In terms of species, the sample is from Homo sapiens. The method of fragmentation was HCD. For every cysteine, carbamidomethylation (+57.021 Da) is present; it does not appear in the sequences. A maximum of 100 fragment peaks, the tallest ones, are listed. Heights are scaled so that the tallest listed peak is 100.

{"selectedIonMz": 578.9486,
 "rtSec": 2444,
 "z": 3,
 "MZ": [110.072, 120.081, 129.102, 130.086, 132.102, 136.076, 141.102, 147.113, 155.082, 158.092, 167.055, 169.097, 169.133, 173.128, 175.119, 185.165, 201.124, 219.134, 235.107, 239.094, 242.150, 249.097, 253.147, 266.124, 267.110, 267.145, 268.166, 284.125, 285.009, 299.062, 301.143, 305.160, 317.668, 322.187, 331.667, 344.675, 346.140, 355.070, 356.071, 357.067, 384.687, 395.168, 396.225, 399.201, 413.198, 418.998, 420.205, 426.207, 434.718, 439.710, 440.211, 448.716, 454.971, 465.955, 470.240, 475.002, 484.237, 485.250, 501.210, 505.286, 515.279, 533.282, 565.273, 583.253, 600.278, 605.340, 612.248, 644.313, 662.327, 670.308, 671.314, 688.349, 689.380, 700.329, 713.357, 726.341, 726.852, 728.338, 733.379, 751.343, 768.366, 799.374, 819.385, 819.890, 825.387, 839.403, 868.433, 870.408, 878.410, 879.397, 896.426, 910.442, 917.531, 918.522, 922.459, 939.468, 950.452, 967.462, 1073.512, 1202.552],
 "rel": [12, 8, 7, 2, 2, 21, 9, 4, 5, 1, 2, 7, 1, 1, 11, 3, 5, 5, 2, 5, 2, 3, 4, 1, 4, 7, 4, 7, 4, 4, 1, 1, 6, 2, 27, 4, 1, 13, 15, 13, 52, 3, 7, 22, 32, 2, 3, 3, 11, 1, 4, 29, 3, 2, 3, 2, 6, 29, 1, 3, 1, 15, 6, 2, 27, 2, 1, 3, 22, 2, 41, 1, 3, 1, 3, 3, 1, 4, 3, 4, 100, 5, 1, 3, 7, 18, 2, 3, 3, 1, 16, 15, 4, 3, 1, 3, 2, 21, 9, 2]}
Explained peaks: y1 = 175.119; y2 = 322.187; y3 = 485.250; y4 = 600.278; y5 = 671.314; y6 = 768.366; y6^2 = 384.687; y7 = 839.403; y7^2 = 420.205; y8 = 910.442; y9 = 1073.512; y10 = 1202.552; y11^2 = 670.308; y14^2 = 819.385; b2 = 155.082; b3 = 268.166; b4 = 396.225; b5 = 533.282; b5^2 = 267.145; b6 = 662.327; b6^2 = 331.667; b7 = 825.387; b7^2 = 413.198; b8 = 896.426; b8^2 = 448.716; b9 = 967.462; b9^2 = 484.237; y1-NH3 = 158.092; y2-NH3 = 305.160; y4-NH3 = 583.253; y6-NH3 = 751.343; b6-H2O = 644.313; b8-H2O = 878.410; b8-NH3 = 879.397; b8-H2O^2 = 439.710; a5 = 505.286; a8 = 868.433; a9 = 939.468; int. AP-CO = 141.102; int. AP = 169.097; int. YA = 235.107; int. LQ = 242.150; int. HE-H2O = 249.097; int. QH = 266.124; int. HE = 267.110; int. PAD = 284.125; int. QHE = 395.168; int. HEYA = 501.210; imm H = 110.072; imm F = 120.081; imm Y = 136.076
Suggested sequence: PGLQHEYAAPADYFR
Certainty: 99%
Calculated mass: 1733.8162 Da | Precursor error: +4.5 ppm | Explained intensity: 75% | Taxon: Homo sapiens | Measured neutral mass: 1733.824 Da | Stretches of unproven order: none